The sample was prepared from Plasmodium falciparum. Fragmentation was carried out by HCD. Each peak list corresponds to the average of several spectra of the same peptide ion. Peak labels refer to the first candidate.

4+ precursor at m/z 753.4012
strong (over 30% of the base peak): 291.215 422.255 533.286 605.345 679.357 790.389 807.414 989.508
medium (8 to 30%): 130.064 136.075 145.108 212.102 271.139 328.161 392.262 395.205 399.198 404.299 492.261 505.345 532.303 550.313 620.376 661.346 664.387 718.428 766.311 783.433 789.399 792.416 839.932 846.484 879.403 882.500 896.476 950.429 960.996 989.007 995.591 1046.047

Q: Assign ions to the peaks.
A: 291.22 is y1, 422.26 is y2, 550.31 is y3, 679.36 is y4, 807.41 is y5, 492.26 is b3, 605.35 is b4, 718.43 is b5, 846.48 is b6, 839.93 is b13^2+, 896.48 is b14^2+, 961.00 is b15^2+, 989.51 is b16^2+, 1046.05 is b17^2+, 532.30 is y3-18, 533.29 is y3-17, 661.35 is y4-18, 789.40 is y5-18, 790.39 is y5-17, 395.21 is y5-18^2+, 145.11 is cleaved tag

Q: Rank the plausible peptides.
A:
1) [iTRAQ4plex]-VTM[Oxidation]ILQSPSFREELEGLIQEQMK[iTRAQ4plex], probability 99%

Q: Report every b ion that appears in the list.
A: b3, b4, b5, b6, b13, b14, b15, b16 and b17.